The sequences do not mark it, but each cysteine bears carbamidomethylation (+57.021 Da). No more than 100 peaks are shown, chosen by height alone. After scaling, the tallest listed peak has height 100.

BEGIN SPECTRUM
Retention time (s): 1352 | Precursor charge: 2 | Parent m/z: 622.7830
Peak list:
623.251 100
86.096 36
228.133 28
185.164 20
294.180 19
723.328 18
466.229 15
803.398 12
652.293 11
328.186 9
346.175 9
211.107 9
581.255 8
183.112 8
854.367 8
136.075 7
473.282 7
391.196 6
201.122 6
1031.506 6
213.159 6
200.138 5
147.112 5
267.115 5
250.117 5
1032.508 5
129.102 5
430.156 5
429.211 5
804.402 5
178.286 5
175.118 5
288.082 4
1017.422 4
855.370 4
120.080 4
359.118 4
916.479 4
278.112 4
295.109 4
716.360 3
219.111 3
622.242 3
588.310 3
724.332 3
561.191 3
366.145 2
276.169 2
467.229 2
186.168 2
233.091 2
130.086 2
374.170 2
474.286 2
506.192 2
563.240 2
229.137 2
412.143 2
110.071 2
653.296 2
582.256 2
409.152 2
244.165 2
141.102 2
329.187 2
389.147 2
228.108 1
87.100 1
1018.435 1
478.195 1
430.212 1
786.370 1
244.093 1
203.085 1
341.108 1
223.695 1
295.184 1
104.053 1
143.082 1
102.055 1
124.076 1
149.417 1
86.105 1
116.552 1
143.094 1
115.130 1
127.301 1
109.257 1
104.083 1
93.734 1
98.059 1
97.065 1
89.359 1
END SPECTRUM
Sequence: INYMAADGDFK - 0.99
Modified residues: none
Molecular formula: C55H81N13O18S
Calculated mass: 1243.5543 Da
Backbone bonds with an ion: 8 of 10
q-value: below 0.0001
Protein match: Galectin-1 (LGALS1, P09382)
Observed mass: 1243.551 Da
Termini: one end was not made by the enzyme
Order not fixed by the main ion series: I1-N2, G8-D9
Fragment matches: y1 +K at 147.112 | y2 +F at 294.180 | y4 +GD at 466.229 | y5 +D at 581.255 | y6 +A at 652.293 | y7 +A at 723.328 | y8 +M at 854.367 | y9 +Y at 1017.422 | b2 +IN at 228.133 | b3 +Y at 391.196 | y1-H2O at 129.102 | y1-NH3 at 130.086 | y2-H2O at 276.169 | y5-H2O at 563.240 | b2-NH3 at 211.107 | b3-NH3 at 374.170 | a2 at 200.138 | int. AA at 143.082 | int. MA at 203.085 | int. ADG at 244.093 | int. NY-CO at 250.117 | int. YM-CO at 267.115 | int. NY at 278.112 | int. DGD at 288.082 | int. YM at 295.109 | int. ADGD at 359.118 | int. YMA at 366.145 | int. MAAD at 389.147 | int. NYM at 409.152 | immonium L/I at 86.096 | immonium M at 104.053 | immonium F at 120.080 | immonium Y at 136.075 | immonium L/I isotope at 87.100 | b2 isotope at 229.137 | y2 isotope at 295.184 | y4 isotope at 467.229 | y5 isotope at 582.256 | y6 isotope at 653.296 | y7 isotope at 724.332 | y8 isotope at 855.370

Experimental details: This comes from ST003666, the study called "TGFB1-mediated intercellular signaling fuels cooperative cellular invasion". Species of origin: Homo sapiens. The study asks how leader and follower cell subpopulations, isolated from a collectively invading cancer cell population by image-guided selection (SaGA), communicate during cooperative invasion. Conditioned media from the two subpopulations were compared by label-free proteomics to define differences in their secreted proteins. Conditions of this sample: material: conditioned medium; strain: leader subpopulation. The enzyme used for digestion was trypsin. The instrument in this experiment was Thermo Orbitrap Fusion Lumos Tribrid; ions were fragmented by HCD.